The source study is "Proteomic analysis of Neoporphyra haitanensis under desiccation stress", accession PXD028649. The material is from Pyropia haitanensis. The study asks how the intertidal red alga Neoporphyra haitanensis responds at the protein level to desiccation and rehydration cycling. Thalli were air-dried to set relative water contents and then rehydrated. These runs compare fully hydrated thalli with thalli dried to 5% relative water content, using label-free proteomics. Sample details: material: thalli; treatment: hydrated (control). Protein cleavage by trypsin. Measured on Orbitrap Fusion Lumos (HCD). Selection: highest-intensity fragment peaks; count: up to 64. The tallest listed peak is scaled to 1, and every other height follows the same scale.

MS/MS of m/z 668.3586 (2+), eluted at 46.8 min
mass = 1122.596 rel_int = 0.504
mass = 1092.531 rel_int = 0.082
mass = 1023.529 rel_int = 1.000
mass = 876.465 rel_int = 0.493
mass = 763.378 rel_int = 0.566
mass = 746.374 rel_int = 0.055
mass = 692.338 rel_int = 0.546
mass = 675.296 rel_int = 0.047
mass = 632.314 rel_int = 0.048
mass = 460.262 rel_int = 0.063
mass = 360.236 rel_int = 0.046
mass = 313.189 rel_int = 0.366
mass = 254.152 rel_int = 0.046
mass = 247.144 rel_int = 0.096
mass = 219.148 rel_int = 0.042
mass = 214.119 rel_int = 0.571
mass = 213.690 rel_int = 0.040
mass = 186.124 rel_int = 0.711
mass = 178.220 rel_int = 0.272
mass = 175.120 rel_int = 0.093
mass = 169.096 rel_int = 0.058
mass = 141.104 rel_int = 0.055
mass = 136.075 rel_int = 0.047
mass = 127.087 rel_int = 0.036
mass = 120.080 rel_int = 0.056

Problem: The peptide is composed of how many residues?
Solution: 12 residues.

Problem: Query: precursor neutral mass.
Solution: 1334.703 Da, where the mass equals 2 times (m/z − 1.00728).

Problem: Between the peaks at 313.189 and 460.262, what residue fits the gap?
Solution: The interval measures 147.073 and matches phenylalanine (F), residue mass 147.068.

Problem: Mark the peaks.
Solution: y1 +R at 175.120; y6 at 692.338; y7 +A at 763.378; y8 +I at 876.465; y9 +F at 1023.529; y10 +V at 1122.596; b2 +NV at 214.119; b3 +V at 313.189; b4 +F at 460.262; a2 at 186.124; int AP-CO at 141.104; int AP at 169.096; int VF at 247.144; immonium F at 120.080

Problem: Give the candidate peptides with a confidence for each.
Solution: NVVFIAPSFGER
Est. probability: 0.99
Other candidates: -

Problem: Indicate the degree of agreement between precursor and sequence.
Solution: Since the calculated m/z is 668.3564, the error works out to +3.3 ppm.